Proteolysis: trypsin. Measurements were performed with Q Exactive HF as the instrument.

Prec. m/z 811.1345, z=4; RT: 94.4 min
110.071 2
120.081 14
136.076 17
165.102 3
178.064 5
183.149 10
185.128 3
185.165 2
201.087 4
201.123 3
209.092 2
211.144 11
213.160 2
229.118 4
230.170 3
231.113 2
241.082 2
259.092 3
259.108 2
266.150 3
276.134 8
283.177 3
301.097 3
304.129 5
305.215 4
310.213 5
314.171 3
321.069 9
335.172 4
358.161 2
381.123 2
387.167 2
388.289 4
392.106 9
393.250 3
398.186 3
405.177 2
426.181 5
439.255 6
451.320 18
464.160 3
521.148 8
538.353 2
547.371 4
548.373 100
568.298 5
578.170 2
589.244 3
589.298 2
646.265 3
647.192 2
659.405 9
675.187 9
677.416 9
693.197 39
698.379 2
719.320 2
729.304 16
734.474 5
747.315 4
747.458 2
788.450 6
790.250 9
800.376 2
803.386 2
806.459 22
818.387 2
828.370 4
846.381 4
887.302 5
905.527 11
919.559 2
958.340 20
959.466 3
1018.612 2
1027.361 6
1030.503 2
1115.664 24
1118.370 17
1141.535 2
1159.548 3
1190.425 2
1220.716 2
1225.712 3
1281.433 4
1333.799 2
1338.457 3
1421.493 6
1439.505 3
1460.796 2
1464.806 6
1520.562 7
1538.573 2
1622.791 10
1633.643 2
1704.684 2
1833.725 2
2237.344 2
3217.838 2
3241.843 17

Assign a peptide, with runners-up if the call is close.
1) C[Carbamidomethyl]C[Carbamidomethyl]AEGDPPAC[Carbamidomethyl]YGTVLAEFQPLVEEPK[TMTpro]: very strong, 99%

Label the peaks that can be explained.
F immonium 120.081
Y immonium 136.076
internal PL-CO 183.149
internal LA 185.128
internal VL-CO 185.165
internal AE 201.087
internal TV 201.123
internal PL 211.144
internal VL 213.160
internal VE 229.118
internal EE-H2O 241.082
internal EE 259.092
internal PPA 266.150
internal FQ 276.134
intact tag 305.215
internal PLV 310.213
internal LAE 314.171
b2 321.069
internal VEE 358.161
internal C[Carbamidomethyl]YG 381.123
internal EFQ-H2O 387.167
b3 392.106
internal EFQ 405.177
internal PPAC[Carbamidomethyl] 426.181
internal PLVE 439.255
y1 451.320
b4 521.148
y2 548.373
internal PLVEE 568.298
b5 578.170
internal PPAC[Carbamidomethyl]Y 589.244
internal PPAC[Carbamidomethyl]YG 646.265
y3-H2O 659.405
b6-H2O 675.187
y3 677.416
b6 693.197
y4-H2O 788.450
b7 790.250
y4 806.459
b8 887.302
y5 905.527
b9 958.340
y6 1018.612
y7 1115.664
b10 1118.370
y8-H2O 1225.712
b11 1281.433
b12 1338.457
b13-H2O 1421.493
b13 1439.505
b14-H2O 1520.562
b14 1538.573
b15-H2O 1633.643
b16-H2O 1704.684
b17-H2O 1833.725

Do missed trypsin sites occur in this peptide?
None.

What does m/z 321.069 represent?
The peak at m/z 321.069 is the ion b2, which here means the first 2 residues (CC), charge 1+.

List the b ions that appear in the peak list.
b2, b3, b4, b5, b6, b7, b8, b9, b10, b11, b12, b13 and b14.

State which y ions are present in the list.
y1, y2, y3, y4, y5, y6 and y7.